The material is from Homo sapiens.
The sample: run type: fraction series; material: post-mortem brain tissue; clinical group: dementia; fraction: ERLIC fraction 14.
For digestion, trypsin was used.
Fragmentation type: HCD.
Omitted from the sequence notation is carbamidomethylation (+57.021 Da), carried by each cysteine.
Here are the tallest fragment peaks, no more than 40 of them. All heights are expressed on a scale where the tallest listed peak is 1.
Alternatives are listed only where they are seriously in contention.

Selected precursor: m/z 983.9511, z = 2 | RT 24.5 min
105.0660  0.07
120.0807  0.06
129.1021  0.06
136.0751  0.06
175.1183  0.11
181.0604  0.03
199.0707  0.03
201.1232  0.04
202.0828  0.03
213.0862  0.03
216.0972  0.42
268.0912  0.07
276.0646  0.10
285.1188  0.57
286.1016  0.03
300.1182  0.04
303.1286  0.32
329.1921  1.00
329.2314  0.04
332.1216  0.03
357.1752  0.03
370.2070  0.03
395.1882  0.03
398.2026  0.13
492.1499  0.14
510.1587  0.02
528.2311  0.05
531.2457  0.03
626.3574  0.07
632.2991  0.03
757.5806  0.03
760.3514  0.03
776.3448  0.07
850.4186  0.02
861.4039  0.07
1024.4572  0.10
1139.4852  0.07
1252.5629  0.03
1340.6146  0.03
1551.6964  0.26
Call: SQSLPN(+0.98)SLDYTQTSDPGR 99%
PTMs: deamidation on N6
Formula: C81H127N23O34
Calculated mass: 1965.8916 Da
Precursor error: -2.0 ppm
Explained intensity: 80%
Bonds covered: 12 of 17
Protein: Regulator of microtubule dynamics protein 3 (RMDN3, Q96TC7)
Protein positions: 44-61
Precursor neutral mass: 1965.888 Da
Order not shown by the fragments: S1-Q2, P5-S7, S14-D15, P16-G17
Peak identities:
  175.1183 y1
  329.1921 y3
  531.2457 y5
  632.2991 y6
  760.3514 y7
  861.4039 y8
  1024.4572 y9
  1139.4852 y10
  1252.5629 y11
  1551.6964 y14
  776.3448 y14 2+
  216.0972 b2
  303.1286 b3
  199.0707 b2-NH3
  285.1188 b3-H2O
  286.1016 b3-NH3
  398.2026 b4-H2O
  201.1232 internal SL
  213.0862 internal PN(+0.98)
  300.1182 internal PN(+0.98)S
  528.2311 internal PN(+0.98)SLD
  136.0751 immonium Y